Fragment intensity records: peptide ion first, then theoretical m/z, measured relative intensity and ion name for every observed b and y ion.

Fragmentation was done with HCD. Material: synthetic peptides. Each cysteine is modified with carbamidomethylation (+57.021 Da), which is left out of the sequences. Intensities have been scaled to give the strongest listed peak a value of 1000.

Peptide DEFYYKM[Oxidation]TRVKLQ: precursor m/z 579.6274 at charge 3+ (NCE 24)
147.076 ... 375 [y1]
245.077 ... 710 [b2]
260.160 ... 89 [y2]
372.740 ... 13 [y6²⁺]
388.255 ... 14 [y3]
392.145 ... 275 [b3]
446.258 ... 56 [y7²⁺]
510.305 ... 199 [y8²⁺]
555.209 ... 62 [b4]
591.837 ... 778 [y9²⁺]
673.368 ... 1000 [y10²⁺]
739.361 ... 88 [b11²⁺]
746.903 ... 895 [y11²⁺]
795.903 ... 182 [b12²⁺]

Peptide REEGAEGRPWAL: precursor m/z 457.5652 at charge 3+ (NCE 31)
132.102 ... 1000 [y1]
203.139 ... 188 [y2]
286.151 ... 65 [b2]
415.194 ... 219 [b3]
443.212 ... 412 [b8²⁺]
472.215 ... 674 [b4]
486.271 ... 76 [y4]
491.739 ... 153 [b9²⁺]
543.252 ... 431 [b5]
584.778 ... 906 [b10²⁺]
620.297 ... 884 [b11²⁺]
672.295 ... 117 [b6]
699.394 ... 375 [y6]
828.436 ... 186 [y7]

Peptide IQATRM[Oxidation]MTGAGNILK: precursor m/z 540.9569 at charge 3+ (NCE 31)
147.113 ... 92 [y1]
242.150 ... 145 [b2]
260.197 ... 82 [y2]
313.187 ... 12 [b3]
373.281 ... 7 [y3]
487.324 ... 3 [y4]
544.345 ... 23 [y5]
567.773 ... 7 [b11²⁺]
604.318 ... 16 [y11²⁺]
615.382 ... 16 [y6]
624.795 ... 35 [b12²⁺]
654.842 ... 117 [y12²⁺]
672.404 ... 57 [y7]
681.337 ... 58 [b13²⁺]
690.360 ... 1000 [y13²⁺]
754.390 ... 455 [y14²⁺]
773.452 ... 35 [y8]
1051.527 ... 5 [y10]
1248.582 ... 18 [b12]
1361.666 ... 6 [b13]

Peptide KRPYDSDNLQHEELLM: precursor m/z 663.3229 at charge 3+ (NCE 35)
150.058 ... 682 [y1]
263.142 ... 202 [y2]
285.203 ... 89 [b2]
330.677 ... 16 [b5²⁺]
431.706 ... 24 [b7²⁺]
488.728 ... 18 [b8²⁺]
545.270 ... 43 [b9²⁺]
609.299 ... 82 [b10²⁺]
660.346 ... 130 [b5]
677.829 ... 243 [b11²⁺]
742.350 ... 453 [b12²⁺]
747.378 ... 18 [b6]
806.871 ... 1000 [b13²⁺]
862.405 ... 109 [b7]
863.413 ... 428 [b14²⁺]
919.955 ... 49 [b15²⁺]
976.448 ... 66 [b8]
1089.532 ... 80 [b9]
1217.591 ... 198 [b10]

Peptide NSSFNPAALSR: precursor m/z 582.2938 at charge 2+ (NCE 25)
175.119 ... 28 [y1]
202.082 ... 399 [b2]
262.151 ... 110 [y2]
289.114 ... 85 [b3]
307.685 ... 61 [y6²⁺]
364.706 ... 39 [y7²⁺]
375.235 ... 94 [y3]
436.183 ... 51 [b4]
438.240 ... 26 [y8²⁺]
446.272 ... 81 [y4]
481.756 ... 19 [y9²⁺]
517.309 ... 50 [y5]
525.272 ... 37 [y10²⁺]
550.226 ... 98 [b5]
614.362 ... 1000 [y6]
647.278 ... 5 [b6]
718.315 ... 9 [b7]
728.405 ... 461 [y7]
789.353 ... 11 [b8]
875.473 ... 333 [y8]
902.437 ... 10 [b9]
962.505 ... 349 [y9]
989.469 ... 2 [b10]
1049.537 ... 21 [y10]

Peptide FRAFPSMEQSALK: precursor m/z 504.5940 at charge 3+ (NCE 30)
147.113 ... 469 [y1]
260.197 ... 192 [y2]
304.177 ... 32 [b2]
310.171 ... 169 [b5²⁺]
331.234 ... 81 [y3]
353.687 ... 70 [b6²⁺]
375.214 ... 87 [b3]
403.707 ... 53 [y7²⁺]
418.266 ... 305 [y4]
419.207 ... 45 [b7²⁺]
483.729 ... 25 [b8²⁺]
495.750 ... 172 [y9²⁺]
522.282 ... 1000 [b4]
546.325 ... 337 [y5]
619.335 ... 33 [b5]
675.367 ... 811 [y6]
706.367 ... 688 [b6]
806.408 ... 378 [y7]
837.408 ... 217 [b7]
893.440 ... 200 [y8]
966.450 ... 62 [b8]
990.492 ... 25 [y9]

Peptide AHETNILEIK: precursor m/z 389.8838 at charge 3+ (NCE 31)
147.113 ... 1000 [y1]
209.103 ... 705 [b2]
251.665 ... 36 [y4²⁺]
260.197 ... 781 [y2]
277.122 ... 29 [b5²⁺]
338.146 ... 431 [b3]
389.239 ... 675 [y3]
439.194 ... 280 [b4]
502.324 ... 733 [y4]
553.237 ... 741 [b5]
615.408 ... 40 [y5]
666.321 ... 208 [b6]

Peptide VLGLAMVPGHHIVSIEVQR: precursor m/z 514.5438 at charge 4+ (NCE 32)
175.119 ... 49 [y1]
201.627 ... 12 [y3²⁺]
213.160 ... 130 [b2]
270.181 ... 64 [b3]
303.178 ... 38 [y2]
322.690 ... 10 [y5²⁺]
383.265 ... 11 [b4]
402.246 ... 113 [y3]
454.302 ... 87 [b5]
457.921 ... 51 [y12³⁺]
531.289 ... 175 [y4]
540.812 ... 86 [y9²⁺]
556.805 ... 8 [b11²⁺]
585.343 ... 75 [b6]
609.341 ... 114 [y10²⁺]
613.347 ... 20 [b12²⁺]
637.852 ... 52 [y11²⁺]
644.373 ... 65 [y5]
686.378 ... 1000 [y12²⁺]
731.405 ... 248 [y6]
735.912 ... 176 [y13²⁺]
781.464 ... 8 [b8]
801.433 ... 118 [y14²⁺]
830.473 ... 235 [y7]
836.951 ... 162 [y15²⁺]
943.557 ... 157 [y8]
1080.616 ... 135 [y9]
1112.603 ... 12 [b11]
1371.749 ... 13 [y12]

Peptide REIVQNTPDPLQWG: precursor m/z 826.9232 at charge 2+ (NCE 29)
262.119 ... 428 [y2]
286.151 ... 28 [b2]
390.177 ... 152 [y3]
399.235 ... 98 [b3]
421.230 ... 82 [b7²⁺]
498.303 ... 262 [b4]
527.270 ... 41 [b9²⁺]
575.796 ... 232 [b10²⁺]
600.314 ... 203 [y5]
626.362 ... 181 [b5]
632.338 ... 74 [b11²⁺]
696.367 ... 177 [b12²⁺]
740.405 ... 184 [b6]
789.407 ... 192 [b13²⁺]
812.394 ... 153 [y7]
841.453 ... 516 [b7]
913.441 ... 40 [y8]
1053.532 ... 1000 [b9]
1150.585 ... 22 [b10]
1263.669 ... 517 [b11]
1391.728 ... 650 [b12]